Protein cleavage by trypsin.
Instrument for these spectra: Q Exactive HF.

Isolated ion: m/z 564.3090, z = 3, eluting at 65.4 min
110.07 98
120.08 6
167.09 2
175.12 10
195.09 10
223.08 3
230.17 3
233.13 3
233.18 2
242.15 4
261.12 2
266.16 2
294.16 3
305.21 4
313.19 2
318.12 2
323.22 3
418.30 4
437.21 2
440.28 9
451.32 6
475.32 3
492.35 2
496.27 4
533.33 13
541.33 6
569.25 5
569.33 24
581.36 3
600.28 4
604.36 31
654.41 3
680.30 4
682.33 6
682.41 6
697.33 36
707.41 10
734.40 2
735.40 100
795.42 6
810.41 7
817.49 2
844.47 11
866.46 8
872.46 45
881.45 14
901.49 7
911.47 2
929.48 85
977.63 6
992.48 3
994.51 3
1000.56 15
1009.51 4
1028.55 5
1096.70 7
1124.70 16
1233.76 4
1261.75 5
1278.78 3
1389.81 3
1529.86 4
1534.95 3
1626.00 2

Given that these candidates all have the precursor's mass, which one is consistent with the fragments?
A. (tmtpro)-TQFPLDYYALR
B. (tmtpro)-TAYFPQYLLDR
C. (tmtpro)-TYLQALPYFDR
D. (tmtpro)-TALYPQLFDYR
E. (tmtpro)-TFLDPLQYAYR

C.

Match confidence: high, 99%
Fragment ions: 697.33 [y5], 569.33 [b2], 881.45 [y7], 175.12 [y1], 810.41 [y6], 682.41 [b3], 120.08 [immonium F], 541.33 [a2], 1009.51 [y8], 305.21 [tag ion], 600.28 [y4], 680.30 [y5-NH3], 992.48 [y8-NH3], 654.41 [a3], 437.21 [y3]